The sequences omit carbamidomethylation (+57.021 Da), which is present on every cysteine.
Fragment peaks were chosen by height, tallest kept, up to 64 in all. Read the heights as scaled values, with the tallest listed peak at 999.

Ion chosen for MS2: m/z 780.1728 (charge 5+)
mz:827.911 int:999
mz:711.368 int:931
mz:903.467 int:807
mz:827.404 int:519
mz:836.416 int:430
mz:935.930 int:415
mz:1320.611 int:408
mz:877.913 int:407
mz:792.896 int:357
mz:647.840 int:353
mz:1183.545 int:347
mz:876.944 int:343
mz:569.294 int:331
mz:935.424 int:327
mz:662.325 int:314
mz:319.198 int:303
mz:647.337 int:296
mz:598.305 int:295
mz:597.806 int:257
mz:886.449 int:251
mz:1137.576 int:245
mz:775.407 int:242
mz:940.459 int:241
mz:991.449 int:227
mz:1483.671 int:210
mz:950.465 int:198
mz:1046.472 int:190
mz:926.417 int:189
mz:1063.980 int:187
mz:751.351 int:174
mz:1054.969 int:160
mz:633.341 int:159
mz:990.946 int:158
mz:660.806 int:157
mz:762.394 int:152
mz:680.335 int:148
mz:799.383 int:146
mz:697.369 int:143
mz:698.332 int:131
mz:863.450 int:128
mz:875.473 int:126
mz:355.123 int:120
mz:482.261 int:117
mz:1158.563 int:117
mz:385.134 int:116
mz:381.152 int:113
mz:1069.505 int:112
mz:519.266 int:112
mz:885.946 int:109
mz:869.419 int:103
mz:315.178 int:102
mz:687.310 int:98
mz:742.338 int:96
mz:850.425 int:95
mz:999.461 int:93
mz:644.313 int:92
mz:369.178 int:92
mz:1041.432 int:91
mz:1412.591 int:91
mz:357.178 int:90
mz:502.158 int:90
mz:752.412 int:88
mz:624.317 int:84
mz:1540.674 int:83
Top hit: ASRPYSIQPHGVQYSVEQDGTLYHNELEESYTAK
Match confidence: confident
Runners-up: none
Formula: C171H254N46O59 | Error: -0.3 ppm | Share of listed intensity explained: 83% | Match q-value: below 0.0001 | Source protein: Hephaestin (cp, A0A8C4EHH6) | Species: Dicentrarchus labrax | Precursor neutral mass: 3895.828 Da | Residues whose order the peaks leave open: A1-R3, P4-S6, P9-H10, G20-L22, L27-E28, T32-K34
Annotated peaks:
mz:827.911 int:999 [b15-NH3 2+]
mz:711.368 int:931 [b13 2+]
mz:903.467 int:807 [b8]
mz:827.404 int:519 [b15-H2O 2+]
mz:836.416 int:430 [b15 2+]
mz:935.930 int:415 [y16 2+ 13C]
mz:1320.611 int:408 [y11]
mz:877.913 int:407 [y15 2+]
mz:792.896 int:357 [b14 2+]
mz:647.840 int:353 [b12 2+ 13C]
mz:1183.545 int:347 [y10]
mz:876.944 int:343 [b16-H2O 2+]
mz:569.294 int:331 [y5]
mz:935.424 int:327 [y16 2+]
mz:662.325 int:314 [b6]
mz:319.198 int:303 [y3]
mz:647.337 int:296 [b12 2+]
mz:598.305 int:295 [b11 2+ 13C]
mz:597.806 int:257 [b11 2+]
mz:886.449 int:251 [b8-NH3]
mz:1137.576 int:245 [b10]
mz:775.407 int:242 [b7]
mz:940.459 int:241 [y8]
mz:991.449 int:227 [y17-NH3 2+ 13C]
mz:1483.671 int:210 [y12]
mz:950.465 int:198 [b17 2+]
mz:1046.472 int:190 [?]
mz:926.417 int:189 [y16-H2O 2+]
mz:1063.980 int:187 [y18 2+]
mz:751.351 int:174 [?]
mz:1054.969 int:160 [y18-H2O 2+]
mz:633.341 int:159 [?]
mz:990.946 int:158 [y17-NH3 2+]
mz:660.806 int:157 [y11 2+]
mz:762.394 int:152 [?]
mz:680.335 int:148 [?]
mz:799.383 int:146 [?]
mz:697.369 int:143 [?]
mz:698.332 int:131 [y6]
mz:863.450 int:128 [?]
mz:875.473 int:126 [a8]
mz:355.123 int:120 [?]
mz:482.261 int:117 [y4]
mz:1158.563 int:117 [?]
mz:385.134 int:116 [?]
mz:381.152 int:113 [HNE internal]
mz:1069.505 int:112 [y9]
mz:519.266 int:112 [PHGVQ internal]
mz:885.946 int:109 [b16 2+]
mz:869.419 int:103 [?]
mz:315.178 int:102 [b3]
mz:687.310 int:98 [?]
mz:742.338 int:96 [y12 2+]
mz:850.425 int:95 [?]
mz:999.461 int:93 [y17 2+]
mz:644.313 int:92 [b6-H2O]
mz:369.178 int:92 [?]
mz:1041.432 int:91 [?]
mz:1412.591 int:91 [?]
mz:357.178 int:90 [VEQ internal]
mz:502.158 int:90 [?]
mz:752.412 int:88 [?]
mz:624.317 int:84 [?]
mz:1540.674 int:83 [?]

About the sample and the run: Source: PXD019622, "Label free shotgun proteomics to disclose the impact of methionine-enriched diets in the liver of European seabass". Sample species: Dicentrarchus labrax. Sample details: material: liver; time: 85 days of feeding. The digestion used trypsin. Acquisition instrument: Q Exactive.